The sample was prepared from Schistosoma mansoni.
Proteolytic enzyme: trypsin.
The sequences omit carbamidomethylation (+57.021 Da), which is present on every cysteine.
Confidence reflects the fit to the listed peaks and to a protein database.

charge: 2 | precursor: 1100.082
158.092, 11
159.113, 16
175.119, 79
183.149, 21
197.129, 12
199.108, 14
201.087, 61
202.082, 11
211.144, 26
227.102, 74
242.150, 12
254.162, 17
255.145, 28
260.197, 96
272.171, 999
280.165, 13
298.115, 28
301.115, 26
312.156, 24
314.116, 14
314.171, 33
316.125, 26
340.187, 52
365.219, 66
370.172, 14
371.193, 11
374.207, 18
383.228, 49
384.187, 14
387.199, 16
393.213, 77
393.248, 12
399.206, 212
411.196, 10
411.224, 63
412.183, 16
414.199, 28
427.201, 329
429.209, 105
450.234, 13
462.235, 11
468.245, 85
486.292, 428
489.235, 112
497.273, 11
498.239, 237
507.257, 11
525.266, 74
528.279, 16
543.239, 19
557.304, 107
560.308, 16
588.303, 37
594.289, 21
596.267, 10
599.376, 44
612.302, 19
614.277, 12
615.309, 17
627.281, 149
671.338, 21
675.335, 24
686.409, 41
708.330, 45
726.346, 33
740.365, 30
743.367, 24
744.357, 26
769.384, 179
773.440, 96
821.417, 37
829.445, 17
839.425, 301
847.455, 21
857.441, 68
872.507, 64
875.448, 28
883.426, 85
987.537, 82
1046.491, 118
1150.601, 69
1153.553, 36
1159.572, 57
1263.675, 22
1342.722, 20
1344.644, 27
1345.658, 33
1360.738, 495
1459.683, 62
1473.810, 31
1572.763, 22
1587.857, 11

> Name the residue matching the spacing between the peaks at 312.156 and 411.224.
Gap of 99.068 observed, consistent with residue mass 99.068 for valine (V).

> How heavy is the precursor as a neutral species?
2198.149 Da, which is the difference m/z − 1.00728 multiplied by 2.

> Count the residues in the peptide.
The peptide has 21 residues.

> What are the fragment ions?
a2+ (197.129), internal GGS (202.082), y2+ (260.197), b3+ (312.156), internal GGSN (316.125), internal LPE (340.187), internal PLY (374.207), a4+ (383.228), b4-H2O+ (393.213), b4+ (411.224), b5-H2O+ (450.234), b5+ (468.245), y4+ (486.292), internal PLYD (489.235), a6+ (497.273), b6-H2O+ (507.257), b6+ (525.266), internal PLYDV (588.303), b7-H2O+ (594.289), y5+ (599.376), b7+ (612.302), internal PLYDVS (675.335), y6+ (686.409), b8-H2O+ (708.330), b8+ (726.346), y7+ (773.440), b9-H2O+ (821.417), y15-NH3++ (829.445), b9+ (839.425), y8+ (872.507), y9+ (987.537), y10+ (1150.601), y11+ (1263.675), y12-H2O+ (1342.722), y12+ (1360.738), y13+ (1473.810), y14+ (1587.857)

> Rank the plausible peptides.
(pyro)-QLSVGGSNLPLYDVSSLPEIK [secure]